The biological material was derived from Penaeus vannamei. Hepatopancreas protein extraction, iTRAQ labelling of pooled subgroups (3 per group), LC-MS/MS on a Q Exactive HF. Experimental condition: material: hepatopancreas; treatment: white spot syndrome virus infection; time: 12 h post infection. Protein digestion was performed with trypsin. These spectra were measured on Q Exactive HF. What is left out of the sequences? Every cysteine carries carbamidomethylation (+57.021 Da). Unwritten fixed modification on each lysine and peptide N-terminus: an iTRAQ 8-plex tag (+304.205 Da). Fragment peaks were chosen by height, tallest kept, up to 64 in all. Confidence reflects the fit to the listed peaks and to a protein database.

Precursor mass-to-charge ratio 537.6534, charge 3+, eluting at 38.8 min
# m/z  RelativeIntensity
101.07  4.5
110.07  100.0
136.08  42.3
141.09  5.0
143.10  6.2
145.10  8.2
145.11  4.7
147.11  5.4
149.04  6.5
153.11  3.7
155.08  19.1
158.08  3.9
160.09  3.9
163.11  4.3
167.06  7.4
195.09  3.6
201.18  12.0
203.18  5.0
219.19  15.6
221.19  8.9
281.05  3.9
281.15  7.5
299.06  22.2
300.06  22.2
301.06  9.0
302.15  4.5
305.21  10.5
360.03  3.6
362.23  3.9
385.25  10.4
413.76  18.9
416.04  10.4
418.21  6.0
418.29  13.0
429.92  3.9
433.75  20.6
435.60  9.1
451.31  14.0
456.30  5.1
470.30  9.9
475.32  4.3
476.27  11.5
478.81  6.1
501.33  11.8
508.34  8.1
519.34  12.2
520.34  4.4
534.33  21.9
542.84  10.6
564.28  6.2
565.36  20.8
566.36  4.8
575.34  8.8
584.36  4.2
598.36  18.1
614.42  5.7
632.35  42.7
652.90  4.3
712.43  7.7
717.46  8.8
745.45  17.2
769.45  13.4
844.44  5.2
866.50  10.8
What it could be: {"GNVGIPGFGGK": 0.99}
Elemental formula: C59[13C]14H119N19[15N]2O19
Precursor error: -1.1 ppm
Intensity explained: 19%
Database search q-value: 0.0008
Protein's organism: Penaeus vannamei
Measured neutral mass: 1609.938 Da
Peak labels:
- 362.23: b(1)
- 433.75: y(6)^2+
- 451.31: y(1)
- 476.27: b(2)
- 508.34: y(2)
- 565.36: y(3)
- 575.34: b(3)
- 712.43: y(4)
- 717.46: a(5)
- 745.45: b(5)
- 769.45: y(5)
- 866.50: y(6)